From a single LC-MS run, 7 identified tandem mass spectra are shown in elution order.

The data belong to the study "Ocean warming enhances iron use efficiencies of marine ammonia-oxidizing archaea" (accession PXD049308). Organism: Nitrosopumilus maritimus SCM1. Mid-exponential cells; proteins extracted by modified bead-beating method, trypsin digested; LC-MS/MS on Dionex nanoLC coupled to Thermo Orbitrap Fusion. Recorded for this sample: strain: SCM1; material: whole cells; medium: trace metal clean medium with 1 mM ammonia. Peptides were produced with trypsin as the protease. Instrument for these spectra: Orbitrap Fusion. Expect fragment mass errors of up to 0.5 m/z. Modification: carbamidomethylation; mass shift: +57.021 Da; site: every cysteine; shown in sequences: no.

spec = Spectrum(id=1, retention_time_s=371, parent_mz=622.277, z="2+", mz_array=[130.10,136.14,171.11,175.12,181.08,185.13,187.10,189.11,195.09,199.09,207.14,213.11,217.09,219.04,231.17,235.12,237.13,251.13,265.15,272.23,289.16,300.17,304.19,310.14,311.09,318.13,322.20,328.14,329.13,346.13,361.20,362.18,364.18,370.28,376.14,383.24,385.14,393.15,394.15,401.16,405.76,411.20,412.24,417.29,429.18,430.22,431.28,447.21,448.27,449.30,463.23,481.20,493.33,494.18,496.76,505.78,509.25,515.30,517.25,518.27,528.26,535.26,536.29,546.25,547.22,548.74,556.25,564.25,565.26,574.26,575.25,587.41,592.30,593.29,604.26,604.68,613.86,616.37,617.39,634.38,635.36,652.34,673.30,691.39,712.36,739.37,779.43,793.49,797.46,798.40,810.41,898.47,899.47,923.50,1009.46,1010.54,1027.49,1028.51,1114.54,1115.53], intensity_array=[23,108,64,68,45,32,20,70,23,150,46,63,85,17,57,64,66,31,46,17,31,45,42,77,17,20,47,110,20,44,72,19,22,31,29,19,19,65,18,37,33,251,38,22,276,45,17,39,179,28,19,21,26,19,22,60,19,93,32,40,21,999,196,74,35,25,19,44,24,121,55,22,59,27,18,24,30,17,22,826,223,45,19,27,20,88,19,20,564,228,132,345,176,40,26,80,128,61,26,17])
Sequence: ESETYVSSGER - secure, 99%
Elemental formula: C50H78N14O23
Peak labels: 175.12 [y1 +R], 304.19 [y2 +E], 361.20 [y3 +G], 448.27 [y4 +S], 535.26 [y5 +S], 634.38 [y6 +V], 797.46 [y7 +Y], 898.47 [y8 +T], 1027.49 [y9 +E], 1114.54 [y10 +S], 217.09 [b2 +ES], 346.13 [b3 +E], 447.21 [b4 +T], 517.25 [y5-H2O], 518.27 [y5-NH3], 616.37 [y6-H2O], 617.39 [y6-NH3], 1009.46 [y9-H2O], 1010.54 [y9-NH3], 199.09 [b2-H2O], 328.14 [b3-H2O], 429.18 [b4-H2O], 592.30 [b5-H2O], 691.39 [b6-H2O], 189.11 [a2], 318.13 [a3], 136.14 [immonium Y], 362.18 [y3 13C], 449.30 [y4 13C], 536.29 [y5 13C], 593.29 [b5-H2O 13C], 635.36 [y6 13C], 798.40 [y7 13C], 899.47 [y8 13C], 1028.51 [y9 13C], 1115.53 [y10 13C]

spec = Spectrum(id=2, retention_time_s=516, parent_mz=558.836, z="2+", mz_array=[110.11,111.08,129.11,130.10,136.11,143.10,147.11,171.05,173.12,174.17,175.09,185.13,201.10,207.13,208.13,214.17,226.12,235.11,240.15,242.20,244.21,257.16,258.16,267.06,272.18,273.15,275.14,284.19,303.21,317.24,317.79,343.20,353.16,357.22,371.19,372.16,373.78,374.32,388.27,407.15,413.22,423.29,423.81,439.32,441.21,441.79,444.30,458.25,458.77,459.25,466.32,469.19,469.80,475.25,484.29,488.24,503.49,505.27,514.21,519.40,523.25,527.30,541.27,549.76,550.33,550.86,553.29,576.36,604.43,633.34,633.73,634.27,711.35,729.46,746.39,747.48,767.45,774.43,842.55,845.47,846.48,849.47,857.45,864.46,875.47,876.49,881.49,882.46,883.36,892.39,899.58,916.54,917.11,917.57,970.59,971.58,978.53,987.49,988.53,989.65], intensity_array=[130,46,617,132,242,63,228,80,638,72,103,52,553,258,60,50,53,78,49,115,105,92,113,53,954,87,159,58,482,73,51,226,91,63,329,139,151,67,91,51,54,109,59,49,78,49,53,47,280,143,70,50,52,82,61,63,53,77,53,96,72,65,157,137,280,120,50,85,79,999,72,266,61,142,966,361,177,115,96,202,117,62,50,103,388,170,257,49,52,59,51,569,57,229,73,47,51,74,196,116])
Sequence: KLTSEGIIQK - secure, 99%
Elemental formula: C49H89N13O16
Peak labels: 147.11 [y1 +K], 275.14 [y2 +Q], 388.27 [y3 +I], 774.43 [y7], 875.47 [y8 +T], 988.53 [y9 +L], 242.20 [b2 +KL], 343.20 [b3 +T], 729.46 [b7], 842.55 [b8 +I], 129.11 [y1-H2O], 257.16 [y2-H2O], 258.16 [y2-NH3], 371.19 [y3-NH3], 484.29 [y4-NH3], 857.45 [y8-H2O], 413.22 [b4-NH3], 711.35 [b7-H2O], 214.17 [a2], 541.27 [b5-H2O or y5-NH3], 549.76 [precursor-H2O^2], 876.49 [y8 13C], 989.65 [y9 13C]

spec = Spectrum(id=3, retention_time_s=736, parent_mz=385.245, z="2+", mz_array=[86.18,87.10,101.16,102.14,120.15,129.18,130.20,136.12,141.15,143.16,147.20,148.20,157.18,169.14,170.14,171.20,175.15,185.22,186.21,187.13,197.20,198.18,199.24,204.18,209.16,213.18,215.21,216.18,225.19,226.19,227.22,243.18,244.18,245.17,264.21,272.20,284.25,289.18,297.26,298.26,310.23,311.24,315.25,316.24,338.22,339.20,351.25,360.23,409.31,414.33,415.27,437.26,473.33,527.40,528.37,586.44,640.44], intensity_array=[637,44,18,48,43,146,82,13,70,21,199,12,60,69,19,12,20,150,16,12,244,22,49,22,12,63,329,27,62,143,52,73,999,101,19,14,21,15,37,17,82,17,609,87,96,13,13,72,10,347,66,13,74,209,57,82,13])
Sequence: ELIVAPK - secure, 99%
Elemental formula: C36H64N8O10
Peak labels: 147.20 [y1 +K], 244.18 [y2 +P], 315.25 [y3 +A], 414.33 [y4 +V], 527.40 [y5 +I], 243.18 [b2 +EL], 129.18 [y1-H2O], 226.19 [y2-H2O], 297.26 [y3-H2O], 225.19 [b2-H2O], 338.22 [b3-H2O], 102.14 [a1], 215.21 [a2], 86.18 [immonium L/I], 415.27 [y4 13C], 528.37 [y5 13C]

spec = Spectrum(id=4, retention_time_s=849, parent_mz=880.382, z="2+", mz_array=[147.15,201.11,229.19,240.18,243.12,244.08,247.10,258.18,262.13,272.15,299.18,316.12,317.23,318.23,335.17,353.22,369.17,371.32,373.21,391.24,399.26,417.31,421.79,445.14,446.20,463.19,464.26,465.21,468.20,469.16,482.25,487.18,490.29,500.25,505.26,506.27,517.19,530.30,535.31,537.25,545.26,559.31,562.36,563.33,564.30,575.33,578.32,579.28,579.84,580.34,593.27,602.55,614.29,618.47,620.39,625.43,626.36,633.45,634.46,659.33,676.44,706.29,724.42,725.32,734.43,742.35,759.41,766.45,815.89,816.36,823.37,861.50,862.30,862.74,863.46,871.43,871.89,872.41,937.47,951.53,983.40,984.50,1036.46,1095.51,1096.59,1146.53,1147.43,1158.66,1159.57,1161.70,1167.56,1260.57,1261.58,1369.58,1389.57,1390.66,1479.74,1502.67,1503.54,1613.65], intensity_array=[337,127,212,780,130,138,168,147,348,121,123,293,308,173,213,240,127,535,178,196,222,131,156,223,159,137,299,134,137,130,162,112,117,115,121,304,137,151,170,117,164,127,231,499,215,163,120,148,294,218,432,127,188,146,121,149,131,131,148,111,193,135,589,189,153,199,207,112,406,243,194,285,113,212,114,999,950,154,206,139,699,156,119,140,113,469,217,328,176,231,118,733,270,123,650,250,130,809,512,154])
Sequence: EKLENYCVMSDEDK - secure, 99%
Elemental formula: C72H114N18O29S2
Peak labels: 147.15 [y1 +K], 262.13 [y2 +D], 391.24 [y3 +E], 506.27 [y4 +D], 593.27 [y5 +S], 724.42 [y6 +M], 823.37 [y7 +V], 983.40 [y8 +C], 1146.53 [y9 +Y], 1260.57 [y10 +N], 1389.57 [y11 +E], 1502.67 [y12 +L], 815.89 [y13^2 +K], 258.18 [b2 +EK], 371.32 [b3 +L], 500.25 [b4 +E], 614.29 [b5 +N], 937.47 [b7 +YC], 1036.46 [b8 +V], 1167.56 [b9 +M], 1369.58 [b11 +SD], 1613.65 [b13 +ED], 373.21 [y3-H2O], 575.33 [y5-H2O], 706.29 [y6-H2O], 240.18 [b2-H2O], 353.22 [b3-H2O], 482.25 [b4-H2O], 759.41 [b6-H2O], 871.43 [precursor-H2O^2], 725.32 [y6 13C], 984.50 [y8 13C], 1147.43 [y9 13C], 1261.58 [y10 13C], 1390.66 [y11 13C], 1503.54 [y12 13C]

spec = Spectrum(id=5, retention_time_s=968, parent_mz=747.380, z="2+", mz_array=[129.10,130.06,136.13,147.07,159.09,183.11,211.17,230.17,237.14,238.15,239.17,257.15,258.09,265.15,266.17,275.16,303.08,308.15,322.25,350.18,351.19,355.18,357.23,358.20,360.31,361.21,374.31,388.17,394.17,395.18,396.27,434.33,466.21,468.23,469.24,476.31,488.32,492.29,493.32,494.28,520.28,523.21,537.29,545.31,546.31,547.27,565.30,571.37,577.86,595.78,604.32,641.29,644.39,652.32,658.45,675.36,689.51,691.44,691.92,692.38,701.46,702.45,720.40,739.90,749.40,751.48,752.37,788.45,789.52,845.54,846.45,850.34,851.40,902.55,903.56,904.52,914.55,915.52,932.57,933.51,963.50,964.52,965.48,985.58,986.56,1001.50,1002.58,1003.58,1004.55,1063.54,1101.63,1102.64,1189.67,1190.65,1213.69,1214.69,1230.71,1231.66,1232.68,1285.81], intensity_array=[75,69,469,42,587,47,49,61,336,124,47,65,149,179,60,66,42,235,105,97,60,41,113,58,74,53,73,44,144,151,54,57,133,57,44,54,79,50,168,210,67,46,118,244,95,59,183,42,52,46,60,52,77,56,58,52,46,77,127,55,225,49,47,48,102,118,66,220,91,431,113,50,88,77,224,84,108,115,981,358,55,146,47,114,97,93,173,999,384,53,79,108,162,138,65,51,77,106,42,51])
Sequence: TYEVVNTSNEPIK - probable, 90%
Elemental formula: C65H104N16O24
Peak labels: 147.07 [y1 +K], 357.23 [y3 +PI], 788.45 [y7], 902.55 [y8 +N], 1001.50 [y9 +V], 265.15 [b2 +TY], 394.17 [b3 +E], 493.32 [b4 +V], 129.10 [y1-H2O], 468.23 [y4-H2O], 237.14 [a2], 136.13 [immonium Y], 789.52 [y7 13C]

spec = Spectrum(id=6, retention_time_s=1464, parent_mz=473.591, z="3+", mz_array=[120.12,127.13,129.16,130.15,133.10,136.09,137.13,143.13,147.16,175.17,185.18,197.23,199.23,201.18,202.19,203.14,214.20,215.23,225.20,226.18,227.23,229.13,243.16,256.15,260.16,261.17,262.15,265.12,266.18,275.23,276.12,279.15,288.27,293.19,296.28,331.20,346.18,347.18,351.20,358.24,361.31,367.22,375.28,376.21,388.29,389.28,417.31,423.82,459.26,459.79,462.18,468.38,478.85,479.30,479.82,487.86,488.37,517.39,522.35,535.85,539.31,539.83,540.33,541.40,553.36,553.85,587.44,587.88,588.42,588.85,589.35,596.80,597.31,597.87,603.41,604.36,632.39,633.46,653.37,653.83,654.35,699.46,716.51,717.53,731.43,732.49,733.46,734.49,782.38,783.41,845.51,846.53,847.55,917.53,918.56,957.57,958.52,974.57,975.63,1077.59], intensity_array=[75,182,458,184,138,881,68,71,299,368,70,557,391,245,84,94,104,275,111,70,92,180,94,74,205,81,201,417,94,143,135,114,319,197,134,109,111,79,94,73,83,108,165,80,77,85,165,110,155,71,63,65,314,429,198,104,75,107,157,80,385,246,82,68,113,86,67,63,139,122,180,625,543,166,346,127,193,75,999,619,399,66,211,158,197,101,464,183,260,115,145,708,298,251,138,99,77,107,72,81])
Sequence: ELAMQITDEIKK - secure, 99%
Elemental formula: C61H107N15O21S
Peak labels: 147.16 [y1 +K], 275.23 [y2 +K], 388.29 [y3 +I], 517.39 [y4 +E], 632.39 [y5 +D], 733.46 [y6 +T], 367.22 [y6^2], 846.53 [y7 +I], 423.82 [y7^2], 974.57 [y8 +Q], 487.86 [y8^2], 553.36 [y9^2 +M], 588.85 [y10^2 +A], 243.16 [b2 +EL], 129.16 [y1-H2O], 358.24 [y6-H2O^2], 225.20 [b2-H2O], 296.28 [b3-H2O], 215.23 [a2], 633.46 [y5 13C], 734.49 [y6 13C], 847.55 [y7 13C], 975.63 [y8 13C]

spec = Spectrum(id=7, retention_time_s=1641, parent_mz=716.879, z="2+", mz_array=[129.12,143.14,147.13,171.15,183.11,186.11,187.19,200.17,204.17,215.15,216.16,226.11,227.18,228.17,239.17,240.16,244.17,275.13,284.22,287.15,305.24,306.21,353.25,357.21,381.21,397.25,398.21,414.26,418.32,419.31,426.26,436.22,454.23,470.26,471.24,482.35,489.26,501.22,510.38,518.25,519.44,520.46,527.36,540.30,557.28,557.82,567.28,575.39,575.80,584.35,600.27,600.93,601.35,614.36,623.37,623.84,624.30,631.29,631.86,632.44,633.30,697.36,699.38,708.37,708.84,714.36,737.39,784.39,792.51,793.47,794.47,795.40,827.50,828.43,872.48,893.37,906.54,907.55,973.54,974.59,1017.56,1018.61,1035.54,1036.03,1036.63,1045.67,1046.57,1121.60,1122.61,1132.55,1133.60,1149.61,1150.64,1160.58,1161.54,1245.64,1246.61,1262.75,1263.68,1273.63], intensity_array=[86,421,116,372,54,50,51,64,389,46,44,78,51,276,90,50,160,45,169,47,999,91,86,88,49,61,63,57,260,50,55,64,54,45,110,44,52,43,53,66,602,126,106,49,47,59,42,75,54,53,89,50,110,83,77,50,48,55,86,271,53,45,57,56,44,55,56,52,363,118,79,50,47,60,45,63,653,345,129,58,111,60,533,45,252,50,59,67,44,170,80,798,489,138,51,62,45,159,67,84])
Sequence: GLLNENCITITGK - secure, 99%
Elemental formula: C60H105N17O21S
Peak labels: 147.13 [y1 +K], 204.17 [y2 +G], 305.24 [y3 +T], 418.32 [y4 +I], 519.44 [y5 +T], 632.44 [y6 +I], 792.51 [y7 +C], 906.54 [y8 +N], 1035.54 [y9 +E], 1149.61 [y10 +N], 575.39 [y10^2], 1262.75 [y11 +L], 631.86 [y11^2], 171.15 [b2 +GL], 284.22 [b3 +L], 398.21 [b4 +N], 527.36 [b5 +E], 129.12 [y1-H2O], 187.19 [y2-NH3], 287.15 [y3-H2O], 614.36 [y6-H2O], 1017.56 [y9-H2O], 1132.55 [y10-NH3], 1245.64 [y11-NH3], 381.21 [b4-NH3], 510.38 [b5-NH3], 623.37 [b6-H2O], 784.39 [b7-NH3], 143.14 [a2], 419.31 [y4 13C], 520.46 [y5 13C], 633.30 [y6 13C], 793.47 [y7 13C], 907.55 [y8 13C], 1133.60 [y10-NH3 13C], 1150.64 [y10 13C], 1246.61 [y11-NH3 13C], 1263.68 [y11 13C]